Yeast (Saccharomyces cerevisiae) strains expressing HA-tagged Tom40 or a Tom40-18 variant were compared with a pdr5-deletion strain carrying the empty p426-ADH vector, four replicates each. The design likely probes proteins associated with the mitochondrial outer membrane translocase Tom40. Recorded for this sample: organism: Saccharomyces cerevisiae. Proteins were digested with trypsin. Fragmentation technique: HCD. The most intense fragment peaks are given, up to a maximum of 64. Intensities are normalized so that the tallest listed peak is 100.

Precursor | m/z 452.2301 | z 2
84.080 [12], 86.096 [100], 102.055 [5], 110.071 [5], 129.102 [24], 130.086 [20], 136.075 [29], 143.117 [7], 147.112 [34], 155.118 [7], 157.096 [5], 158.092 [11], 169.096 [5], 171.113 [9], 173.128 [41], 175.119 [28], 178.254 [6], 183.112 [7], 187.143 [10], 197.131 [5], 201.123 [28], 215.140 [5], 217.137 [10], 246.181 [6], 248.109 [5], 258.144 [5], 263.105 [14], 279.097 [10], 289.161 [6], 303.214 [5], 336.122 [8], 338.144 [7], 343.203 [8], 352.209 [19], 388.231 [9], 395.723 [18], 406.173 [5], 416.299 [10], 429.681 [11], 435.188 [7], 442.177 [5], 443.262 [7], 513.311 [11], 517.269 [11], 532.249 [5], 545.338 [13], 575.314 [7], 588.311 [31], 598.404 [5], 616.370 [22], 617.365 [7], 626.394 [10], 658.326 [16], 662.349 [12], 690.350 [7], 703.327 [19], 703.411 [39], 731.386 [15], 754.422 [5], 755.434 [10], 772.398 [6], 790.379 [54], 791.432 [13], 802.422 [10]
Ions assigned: 175.12 y1 +R | 289.16 y2 +N | 388.23 y3 +V | 517.27 y4 +E | 588.31 y5 +A | 703.33 y6 +D | 790.38 y7 +S | 201.12 b2 +IS | 158.09 y1-NH3 | 183.11 b2-H2O | 173.13 a2 | 86.10 immonium L/I | 102.06 immonium E
Top candidate: ISDAEVNR
Match confidence: firm, 99%
Runners-up: n/a
Mods: none
Precursor mass error: -0.1 ppm
Intensity explained: 39%
Cleavages seen: 7 of 7
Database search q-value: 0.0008